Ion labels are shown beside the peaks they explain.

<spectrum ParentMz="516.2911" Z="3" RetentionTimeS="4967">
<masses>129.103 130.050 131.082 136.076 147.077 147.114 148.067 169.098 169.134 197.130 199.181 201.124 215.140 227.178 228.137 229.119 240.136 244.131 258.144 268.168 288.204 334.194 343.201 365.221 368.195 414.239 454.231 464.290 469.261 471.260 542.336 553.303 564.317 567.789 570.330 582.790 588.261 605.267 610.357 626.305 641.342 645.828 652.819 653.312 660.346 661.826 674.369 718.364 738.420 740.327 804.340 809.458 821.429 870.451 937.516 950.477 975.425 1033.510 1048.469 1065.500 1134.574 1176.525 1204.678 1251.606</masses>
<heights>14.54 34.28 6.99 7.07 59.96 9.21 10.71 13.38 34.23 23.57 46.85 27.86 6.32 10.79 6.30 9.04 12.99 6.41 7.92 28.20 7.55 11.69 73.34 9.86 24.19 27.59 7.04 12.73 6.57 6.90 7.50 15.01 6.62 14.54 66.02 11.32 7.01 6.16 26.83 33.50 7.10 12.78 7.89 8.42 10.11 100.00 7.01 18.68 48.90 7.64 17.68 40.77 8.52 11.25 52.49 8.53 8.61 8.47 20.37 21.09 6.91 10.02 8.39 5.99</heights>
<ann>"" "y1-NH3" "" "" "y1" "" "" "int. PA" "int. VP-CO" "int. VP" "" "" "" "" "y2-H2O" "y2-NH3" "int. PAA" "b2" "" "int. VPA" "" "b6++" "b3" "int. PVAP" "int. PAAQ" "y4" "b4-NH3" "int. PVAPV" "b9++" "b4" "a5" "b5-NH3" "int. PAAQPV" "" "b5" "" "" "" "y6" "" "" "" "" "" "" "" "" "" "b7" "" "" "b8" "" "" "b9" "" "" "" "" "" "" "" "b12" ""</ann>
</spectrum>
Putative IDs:
* KDVQVPAAQPVAPVQ - confident
Intensity explained: 56%
Cleavages seen: 11 of 14
From protein: Small ribosomal subunit protein uS3 (rps-3, P48152)
Order taken from the database: K1-D2, P10-V11, P13-V14
Likely interfering peptide: LIASVDEFRNEQK [z=3] - 147.114 y1 | 227.178 b2 | 821.429 y6 | 950.477 y7 | 1065.500 y8 | 1251.606 y10

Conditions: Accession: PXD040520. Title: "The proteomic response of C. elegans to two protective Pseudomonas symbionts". Sample origin: Caenorhabditis elegans. For digestion, trypsin was used. These are HCD spectra acquired on Orbitrap Fusion Lumos.